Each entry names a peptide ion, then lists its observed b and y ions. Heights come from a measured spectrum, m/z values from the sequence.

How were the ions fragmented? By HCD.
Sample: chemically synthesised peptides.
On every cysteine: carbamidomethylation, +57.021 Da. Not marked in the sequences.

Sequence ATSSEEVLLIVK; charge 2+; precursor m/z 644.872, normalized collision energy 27
m/z 147.113 I 19 y1 / m/z 173.092 I 52 b2 / m/z 246.181 I 29 y2 / m/z 260.124 I 1 b3 / m/z 347.156 I 2 b4
m/z 359.265 I 27 y3 / m/z 471.797 I 3 y8++ / m/z 472.349 I 29 y4 / m/z 476.199 I 3 b5 / m/z 515.313 I 4 y9++
m/z 558.829 I 8 y10++ / m/z 585.433 I 33 y5 / m/z 605.241 I 3 b6 / m/z 609.353 I 5 y11++ / m/z 684.502 I 33 y6
m/z 704.310 I 4 b7 / m/z 813.544 I 59 y7 / m/z 817.394 I 5 b8 / m/z 930.478 I 6 b9 / m/z 942.587 I 44 y8
m/z 1029.619 I 48 y9 / m/z 1043.562 I 2 b10 / m/z 1116.651 I 100 y10 / m/z 1217.699 I 2 y11

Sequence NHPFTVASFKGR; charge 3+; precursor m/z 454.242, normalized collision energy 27
m/z 175.119 I 3 y1 / m/z 232.140 I 6 y2 / m/z 252.109 I 68 b2 / m/z 254.156 I 4 y4++ / m/z 297.672 I 9 y5++
m/z 333.190 I 9 y6++ / m/z 360.235 I 11 y3 / m/z 382.724 I 2 y7++ / m/z 433.248 I 8 y8++ / m/z 496.230 I 3 b4
m/z 506.782 I 10 y9++ / m/z 507.304 I 14 y4 / m/z 555.309 I 100 y10++ / m/z 594.336 I 28 y5 / m/z 597.278 I 11 b5
m/z 623.838 I 5 y11++ / m/z 665.373 I 29 y6 / m/z 696.346 I 5 b6 / m/z 764.441 I 9 y7 / m/z 767.383 I 3 b7
m/z 854.416 I 1 b8 / m/z 865.489 I 18 y8 / m/z 1012.557 I 5 y9

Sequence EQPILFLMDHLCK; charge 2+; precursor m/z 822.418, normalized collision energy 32
m/z 147.113 I 18 y1 / m/z 258.108 I 77 b2 / m/z 307.143 I 43 y2 / m/z 355.161 I 11 b3 / m/z 420.228 I 16 y3
m/z 468.245 I 9 b4 / m/z 557.286 I 59 y4 / m/z 581.329 I 5 b5 / m/z 588.799 I 14 y9++ / m/z 645.341 I 2 y10++
m/z 672.313 I 29 y5 / m/z 693.867 I 65 y11++ / m/z 728.398 I 3 b6 / m/z 803.354 I 52 y6 / m/z 916.438 I 65 y7
m/z 1063.506 I 100 y8 / m/z 1176.590 I 90 y9 / m/z 1289.674 I 9 y10 / m/z 1386.727 I 69 y11

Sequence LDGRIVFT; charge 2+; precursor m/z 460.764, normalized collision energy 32
m/z 120.066 I 84 y1 / m/z 229.118 I 10 b2 / m/z 267.134 I 30 y2 / m/z 278.166 I 3 b5++ / m/z 327.700 I 2 b6++
m/z 442.241 I 31 b4 / m/z 555.325 I 35 b5 / m/z 654.393 I 100 b6 / m/z 692.409 I 55 y6 / m/z 801.462 I 38 b7
m/z 807.436 I 83 y7

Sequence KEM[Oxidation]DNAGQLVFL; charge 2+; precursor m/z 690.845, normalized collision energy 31
m/z 132.102 I 8 y1 / m/z 279.170 I 89 y2 / m/z 353.147 I 5 b6++ / m/z 381.658 I 9 b7++ / m/z 405.180 I 6 b3
m/z 445.687 I 23 b8++ / m/z 502.229 I 16 b9++ / m/z 634.250 I 5 b5 / m/z 705.287 I 13 b6 / m/z 762.309 I 15 b7
m/z 890.367 I 100 b8 / m/z 1003.451 I 76 b9 / m/z 1102.520 I 40 b10

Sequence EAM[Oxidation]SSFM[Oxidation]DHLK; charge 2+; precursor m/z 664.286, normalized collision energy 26
m/z 147.113 I 27 y1 / m/z 201.087 I 14 b2 / m/z 260.197 I 23 y2 / m/z 348.122 I 32 b3 / m/z 397.256 I 23 y3
m/z 435.154 I 5 b4 / m/z 490.729 I 14 y8++ / m/z 512.283 I 23 y4 / m/z 564.247 I 100 y9++ / m/z 599.765 I 32 y10++
m/z 659.318 I 32 y5 / m/z 806.387 I 55 y6 / m/z 893.419 I 50 y7 / m/z 980.451 I 100 y8 / m/z 1068.376 I 5 b9
m/z 1127.486 I 14 y9 / m/z 1181.460 I 9 b10

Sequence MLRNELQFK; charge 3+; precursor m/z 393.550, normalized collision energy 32
m/z 147.113 I 94 y1 / m/z 245.132 I 4 b2 / m/z 294.181 I 100 y2 / m/z 322.663 I 5 b5++ / m/z 332.687 I 1 y5++
m/z 401.233 I 11 b3 / m/z 422.240 I 17 y3 / m/z 467.759 I 33 y7++ / m/z 515.276 I 23 b4 / m/z 524.301 I 94 y8++
m/z 535.324 I 17 y4 / m/z 644.318 I 49 b5 / m/z 664.366 I 3 y5 / m/z 757.403 I 6 b6 / m/z 778.409 I 6 y6
m/z 885.461 I 5 b7

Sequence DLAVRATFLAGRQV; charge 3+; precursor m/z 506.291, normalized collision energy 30
m/z 118.086 I 2 y1 / m/z 229.118 I 14 b2 / m/z 265.656 I 3 y5++ / m/z 300.155 I 3 b3 / m/z 322.198 I 2 y6++
m/z 459.267 I 25 y4 / m/z 530.305 I 48 y5 / m/z 555.325 I 1 b5 / m/z 559.825 I 5 y10++ / m/z 609.359 I 19 y11++
m/z 626.362 I 1 b6 / m/z 636.365 I 3 b12++ / m/z 643.389 I 13 y6 / m/z 644.878 I 100 y12++ / m/z 700.394 I 1 b13++
m/z 727.410 I 8 b7 / m/z 790.457 I 3 y7 / m/z 874.478 I 22 b8 / m/z 987.562 I 4 b9